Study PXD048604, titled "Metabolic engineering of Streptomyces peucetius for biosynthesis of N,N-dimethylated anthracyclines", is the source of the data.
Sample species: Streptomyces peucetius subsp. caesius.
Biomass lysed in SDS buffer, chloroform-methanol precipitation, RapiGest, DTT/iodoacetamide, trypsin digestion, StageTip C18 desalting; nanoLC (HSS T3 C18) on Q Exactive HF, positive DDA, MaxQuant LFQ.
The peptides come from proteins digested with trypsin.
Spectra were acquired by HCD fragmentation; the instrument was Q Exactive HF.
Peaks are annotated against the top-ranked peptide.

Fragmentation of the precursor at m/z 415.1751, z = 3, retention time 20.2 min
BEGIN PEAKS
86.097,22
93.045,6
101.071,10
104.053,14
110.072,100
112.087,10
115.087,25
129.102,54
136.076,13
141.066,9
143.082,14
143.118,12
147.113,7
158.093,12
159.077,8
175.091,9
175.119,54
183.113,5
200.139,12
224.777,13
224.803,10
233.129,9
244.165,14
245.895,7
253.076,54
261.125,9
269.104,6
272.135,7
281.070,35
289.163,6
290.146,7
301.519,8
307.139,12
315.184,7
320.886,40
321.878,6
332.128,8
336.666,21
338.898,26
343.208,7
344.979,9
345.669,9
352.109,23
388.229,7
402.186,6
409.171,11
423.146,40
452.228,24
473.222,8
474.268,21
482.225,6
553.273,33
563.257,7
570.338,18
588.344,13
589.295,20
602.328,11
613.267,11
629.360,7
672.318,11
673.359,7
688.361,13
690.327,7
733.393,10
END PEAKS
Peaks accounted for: {"y1 +R": 175.12, "y2 +N": 289.16, "y3 +Y": 452.23, "y4 +T": 553.27, "y5 +H": 690.33, "y5++": 345.67, "y8++ +AAM": 482.23, "b2 +C[+39.9949]H": 281.07, "b3 +A": 352.11, "b4 +A": 423.15, "y1-NH3": 158.09, "y2-NH3": 272.14, "y5-H2O": 672.32, "y5-H2O++": 336.67, "y6-H2O++": 402.19, "y8-H2O++": 473.22, "a2": 253.08, "prec-H2O+++": 409.17, "int AA-CO": 115.09, "int AA": 143.08, "immonium M": 104.05, "immonium H": 110.07, "immonium R-NH3": 112.09, "immonium Y": 136.08}
Assignment: C[+39.9949]HAAMHTYNR
Probability: 75%
Other candidates: something unlisted (25%)
Precursor neutral mass: 1242.503 Da